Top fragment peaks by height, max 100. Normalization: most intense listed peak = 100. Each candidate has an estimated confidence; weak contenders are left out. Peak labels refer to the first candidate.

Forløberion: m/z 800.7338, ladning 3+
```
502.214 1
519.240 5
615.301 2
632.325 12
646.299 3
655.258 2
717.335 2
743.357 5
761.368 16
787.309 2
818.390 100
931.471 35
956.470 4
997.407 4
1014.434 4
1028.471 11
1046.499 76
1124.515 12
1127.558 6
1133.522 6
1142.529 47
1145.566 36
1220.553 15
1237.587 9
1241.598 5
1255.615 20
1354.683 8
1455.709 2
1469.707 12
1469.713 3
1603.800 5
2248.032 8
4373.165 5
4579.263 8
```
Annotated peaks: y4 519.240, y5 632.325, y6 761.368, y7 818.390, y8 931.471, y9 1046.499, y10 1145.566, b8 956.470, b10 1142.529, b11 1255.615, b12 1354.683, b13 1469.713, y4-NH3 502.214, y5-NH3 615.301, y6-H2O 743.357, b10-H2O 1124.515
Candidates:
  IKVQNEEDGEIVDLGELNEEK	confident
PTMs: none; Formula: C101H166N26O41; Calculated mass: 2399.1704 Da; Precursor mass error: +3.8 ppm; Intensity explained: 78%; Backbone bonds with an ion: 9 of 20; Source protein: DUF4342 domain-containing protein (CD630_24340, Q182C1); Location: 131-151; Protein's organism: Clostridioides difficile; Order taken from the database: I1-D8, G9-E10, N18-K21

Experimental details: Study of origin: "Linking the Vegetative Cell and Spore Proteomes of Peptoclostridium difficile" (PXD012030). Species: Clostridioides difficile 630. The study compares the proteomes of Peptoclostridium difficile vegetative cells and spores. 15N-labelled vegetative cells are mixed with unlabelled spores for relative quantification of proteins shared or specific to each cell form. Experimental condition: strain: 630; method: 15N metabolic labelling; ZIC-HILIC fractionation; nanoLC FT-ICR MS/MS. Enzyme used for proteolysis: trypsin.